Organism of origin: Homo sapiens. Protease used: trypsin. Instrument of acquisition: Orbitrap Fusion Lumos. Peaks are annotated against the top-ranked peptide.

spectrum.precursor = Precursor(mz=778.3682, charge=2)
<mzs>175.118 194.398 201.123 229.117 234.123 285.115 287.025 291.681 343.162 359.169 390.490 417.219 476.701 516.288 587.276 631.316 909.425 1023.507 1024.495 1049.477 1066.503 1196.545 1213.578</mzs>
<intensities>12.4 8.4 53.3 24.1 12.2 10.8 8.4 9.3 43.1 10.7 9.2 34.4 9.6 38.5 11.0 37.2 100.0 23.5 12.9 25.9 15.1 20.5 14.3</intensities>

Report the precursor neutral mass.
1554.722 Da, from (m/z − 1.00728) × 2.

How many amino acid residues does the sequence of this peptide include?
13 residues.

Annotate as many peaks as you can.
175.118 y1, 417.219 y4, 516.288 y5, 631.316 y6, 909.425 y8, 1066.503 y9, 1213.578 y10, 229.117 b2, 343.162 b3, 1196.545 b10, 1049.477 y9-NH3, 201.123 a2

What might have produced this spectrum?
DLNFR(+0.98)MFDVGGQR - 0.90